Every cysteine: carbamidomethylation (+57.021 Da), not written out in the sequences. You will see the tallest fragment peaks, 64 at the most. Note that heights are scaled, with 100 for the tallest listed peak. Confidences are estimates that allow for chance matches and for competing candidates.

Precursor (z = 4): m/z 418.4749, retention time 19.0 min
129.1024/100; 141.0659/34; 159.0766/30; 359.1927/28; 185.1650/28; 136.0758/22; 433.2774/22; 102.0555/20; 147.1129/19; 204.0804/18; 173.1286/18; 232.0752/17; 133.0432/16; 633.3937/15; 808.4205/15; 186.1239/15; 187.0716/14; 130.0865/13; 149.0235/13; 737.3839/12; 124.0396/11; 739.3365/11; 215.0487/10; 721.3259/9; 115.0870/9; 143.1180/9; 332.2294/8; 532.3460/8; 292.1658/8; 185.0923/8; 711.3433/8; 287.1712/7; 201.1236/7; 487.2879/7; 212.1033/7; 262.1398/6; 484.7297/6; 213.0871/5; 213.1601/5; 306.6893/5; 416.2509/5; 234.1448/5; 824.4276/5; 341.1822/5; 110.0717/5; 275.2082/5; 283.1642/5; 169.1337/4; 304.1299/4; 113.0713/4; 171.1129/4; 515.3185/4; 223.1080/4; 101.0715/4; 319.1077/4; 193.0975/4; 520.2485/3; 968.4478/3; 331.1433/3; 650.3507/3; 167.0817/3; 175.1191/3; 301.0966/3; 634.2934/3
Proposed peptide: GESYRGTSSITVTGKK (high)
Modified residues: none | Formula: C70H119N21O26 | Calculated mass: 1669.8635 Da | Mass error: +4.2 ppm | Intensity explained: 41% | Cleavages seen: 7 of 15 | Measured neutral mass: 1669.870 Da | Order not shown by the fragments: G1-E2, S3-I10
Peak labels: E immonium = 102.0555; y1-H2O = 129.1024; y1-NH3 = 130.0865; Y immonium = 136.0758; y1 = 147.1129; a2 = 159.0766; b2 = 187.0716; y2 = 275.2082; int. TGK = 287.1712; y3 = 332.2294; y4-NH3 = 416.2509; y4 = 433.2774; y5-NH3 = 515.3185; y5 = 532.3460; y6 = 633.3937
Another precursor seems to contribute: IVACASYKPDK/3 at m/z 417.89, with b2 = 213.1601; y2 = 262.1398; y3 = 359.1927; y4 = 487.2879; y5 = 650.3507; y6 = 737.3839; y7 = 808.4205; y8 = 968.4478

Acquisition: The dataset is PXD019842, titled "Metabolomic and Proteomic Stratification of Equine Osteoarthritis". Sample species: Equus caballus. Conditions of this sample: material: synovial fluid; extract: ProteoMiner depleted. Proteins were proteolysed with trypsin. Spectrometer: Q Exactive.